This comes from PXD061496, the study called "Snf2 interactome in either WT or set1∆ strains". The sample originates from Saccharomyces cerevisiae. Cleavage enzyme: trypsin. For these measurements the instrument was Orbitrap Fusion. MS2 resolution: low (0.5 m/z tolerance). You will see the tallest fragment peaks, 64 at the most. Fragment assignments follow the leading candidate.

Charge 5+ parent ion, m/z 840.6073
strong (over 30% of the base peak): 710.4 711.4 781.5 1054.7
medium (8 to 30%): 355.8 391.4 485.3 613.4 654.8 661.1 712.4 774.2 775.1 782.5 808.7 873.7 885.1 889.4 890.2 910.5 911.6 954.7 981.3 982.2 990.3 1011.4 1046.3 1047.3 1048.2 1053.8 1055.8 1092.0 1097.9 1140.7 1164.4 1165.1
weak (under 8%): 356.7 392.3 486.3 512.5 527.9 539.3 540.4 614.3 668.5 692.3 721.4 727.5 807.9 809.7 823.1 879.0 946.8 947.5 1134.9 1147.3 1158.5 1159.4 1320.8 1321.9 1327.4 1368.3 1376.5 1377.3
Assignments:
ion	m/z
y3	485.3
y4	613.4
y5	710.4
y5++	355.8
y6	781.5
y6++	391.4
y7	910.5
y8++	512.5
y11	1320.8
b9++	527.9
b19++	1047.3
b22+++	808.7
b24+++	885.1
y11++ or b18+++	661.1
y3 M+1	486.3
y4 M+1	614.3
y5 M+1	711.4
y6 M+1	782.5
y7 M+1	911.6
y11 M+1	1321.9
Ranked matches:
- NPFNKPNIETGENHN[+0.9840]GQSISNENDVKPISIEAPQFYR [about even]
- N[+0.9840]PFNKPNIETGENHNGQSISNENDVKPISIEAPQFYR [less likely]
- NPFNKPNIETGEN[+0.9840]HNGQSISNENDVKPISIEAPQFYR [less likely]
- NPFN[+0.9840]KPNIETGENHNGQSISNENDVKPISIEAPQFYR [less likely]
Precursor neutral mass: 4198.000 Da